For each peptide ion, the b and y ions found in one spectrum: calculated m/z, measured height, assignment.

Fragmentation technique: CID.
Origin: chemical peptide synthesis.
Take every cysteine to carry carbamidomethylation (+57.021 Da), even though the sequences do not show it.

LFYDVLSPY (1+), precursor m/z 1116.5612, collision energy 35
366.17 14 y3
424.22 17 b3
539.25 47 b4
578.32 54 y5
638.32 220 b5
693.35 51 y6
751.40 303 b6
838.43 999 b7
856.41 19 y7
935.49 220 b8
1003.48 7 y8

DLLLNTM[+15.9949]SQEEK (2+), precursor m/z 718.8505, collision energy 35
229.12 139 b2
276.16 58 y2
342.20 455 b3
384.17 1 y6^2
405.20 112 y3
455.29 265 b4
491.71 14 y8^2
533.26 67 y4
548.25 123 y9^2
569.33 116 b5
604.79 636 y10^2
620.29 246 y5
661.34 25 y11^2
670.38 86 b6
767.32 173 y6
817.41 75 b7
868.37 352 y7
904.44 44 b8
982.41 999 y8
1032.50 77 b9
1095.50 624 y9
1161.55 99 b10
1208.58 58 y10
1290.59 122 b11

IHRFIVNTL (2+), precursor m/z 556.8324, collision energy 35
233.15 111 y2
251.15 115 b2
277.66 5 b4^2
334.21 14 b5^2
347.19 68 y3
383.74 80 b6^2
407.25 93 b3
431.76 5 y7^2
440.76 266 b7^2
446.26 72 y4
491.29 999 b8^2
500.29 304 y8^2
559.34 1 y5
667.40 429 b5
706.41 33 y6
766.47 508 b6
862.51 199 y7
880.52 186 b7
981.56 18 b8
999.57 13 y8